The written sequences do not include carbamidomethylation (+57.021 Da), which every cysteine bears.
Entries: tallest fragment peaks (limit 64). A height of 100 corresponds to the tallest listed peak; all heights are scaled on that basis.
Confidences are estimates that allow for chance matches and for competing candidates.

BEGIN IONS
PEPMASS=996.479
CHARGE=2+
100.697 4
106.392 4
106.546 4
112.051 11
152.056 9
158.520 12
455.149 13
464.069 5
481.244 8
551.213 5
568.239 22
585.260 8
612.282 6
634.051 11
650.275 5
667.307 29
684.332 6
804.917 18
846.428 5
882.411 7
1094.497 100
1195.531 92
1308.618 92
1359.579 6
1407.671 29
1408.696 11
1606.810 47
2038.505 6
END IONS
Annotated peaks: 481.24 is y4, 612.28 is y5 +M, 882.41 is y8 +GNV, 1094.50 is y10 +PD, 1195.53 is y11 +T, 1308.62 is y12 +I, 1407.67 is y13 +V, 846.43 is y16++ +GNL, 585.26 is b6, 684.33 is b7 +V, 455.15 is b5-NH3, 568.24 is b6-NH3, 667.31 is b7-NH3
Proposed peptides: {"GENGNLVITPDGNVMYNGK": "90%"}
Modified residues: none
Formula: C84H134N24O30S
Matched intensity: 73%
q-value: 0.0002
From protein: Uncharacterized protein YggN (yggN, P0ADT1)
Residues the ladder does not order: G1-N3, G4-L6, P10-D11, G12-V14, Y16-K19

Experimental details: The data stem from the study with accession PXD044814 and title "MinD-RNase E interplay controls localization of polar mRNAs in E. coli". Source organism: Escherichia coli. Experimental condition: strain: chi1488 (minicell-producing); material: minicells (cell poles); extract: anti-GFP pull-down of MS2-GFP-bound RNA, on-bead tryptic digest. Digest: trypsin. Measurements were performed with Q Exactive Plus as the instrument. Where isotope peaks gave a fragment's charge, it was converted to its singly charged m/z.